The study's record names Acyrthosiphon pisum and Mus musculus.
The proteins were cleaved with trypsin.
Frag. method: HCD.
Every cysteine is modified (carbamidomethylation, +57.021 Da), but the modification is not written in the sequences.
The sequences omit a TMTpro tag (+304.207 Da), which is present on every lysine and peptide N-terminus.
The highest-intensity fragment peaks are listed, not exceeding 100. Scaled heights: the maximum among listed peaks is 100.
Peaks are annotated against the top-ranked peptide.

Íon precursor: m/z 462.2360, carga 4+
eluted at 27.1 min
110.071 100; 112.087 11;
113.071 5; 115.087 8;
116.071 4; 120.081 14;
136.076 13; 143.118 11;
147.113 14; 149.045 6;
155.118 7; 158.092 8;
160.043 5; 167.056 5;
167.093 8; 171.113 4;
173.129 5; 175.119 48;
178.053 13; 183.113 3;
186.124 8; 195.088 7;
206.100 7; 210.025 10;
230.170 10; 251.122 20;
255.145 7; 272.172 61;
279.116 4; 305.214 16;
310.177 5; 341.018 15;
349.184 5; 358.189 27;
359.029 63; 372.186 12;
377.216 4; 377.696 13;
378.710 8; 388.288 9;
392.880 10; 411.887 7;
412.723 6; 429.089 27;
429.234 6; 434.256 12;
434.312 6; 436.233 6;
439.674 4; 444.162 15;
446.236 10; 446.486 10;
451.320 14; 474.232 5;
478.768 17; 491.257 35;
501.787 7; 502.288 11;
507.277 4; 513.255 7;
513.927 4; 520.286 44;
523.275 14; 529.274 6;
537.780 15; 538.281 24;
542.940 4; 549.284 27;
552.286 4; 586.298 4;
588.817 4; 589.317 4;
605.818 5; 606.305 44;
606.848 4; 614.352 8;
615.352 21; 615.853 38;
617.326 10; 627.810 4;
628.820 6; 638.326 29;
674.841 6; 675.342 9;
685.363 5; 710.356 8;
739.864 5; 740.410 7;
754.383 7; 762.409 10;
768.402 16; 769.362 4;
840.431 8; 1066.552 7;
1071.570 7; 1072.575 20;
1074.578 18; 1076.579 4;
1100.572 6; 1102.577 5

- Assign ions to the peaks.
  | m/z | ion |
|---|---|
| 110.07 | immonium H |
| 112.09 | immonium R-NH3 |
| 158.09 | y1-NH3 |
| 175.12 | y1 |
| 255.15 | y2-NH3 |
| 272.17 | y2 |
| 305.21 | tag ion |
| 372.19 | b4++ |
| 378.71 | y6++ |
| 429.23 | y7++ |
| 434.26 | b1 |
| 446.24 | precursor-CH4SO++++ |
| 446.49 | precursor-CH4SO++++ isotope |
| 478.77 | y8++ |
| 520.29 | y9-CH4SO++ |
| 529.27 | y4 |
| 549.28 | b2 |
| 552.29 | y9++ |
| 606.31 | b3 |
| 840.43 | y7-NH3 |

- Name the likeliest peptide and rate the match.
  EDGHM(ox)VTARQEPR
Estimated probability: 99%

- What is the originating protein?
  Mitochondrial amidoxime reducing component 2 (Mtarc2, Q922Q1, Mus musculus), residues 98 to 110.

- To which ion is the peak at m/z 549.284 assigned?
  m/z 549.284: b2, the first 2 residues (ED), charge 1+.

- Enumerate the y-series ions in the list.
  y1, y2, y4, y6, y7, y8 and y9.

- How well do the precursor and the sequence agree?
  The calculated m/z is 462.2354, so the error is +1.4 ppm.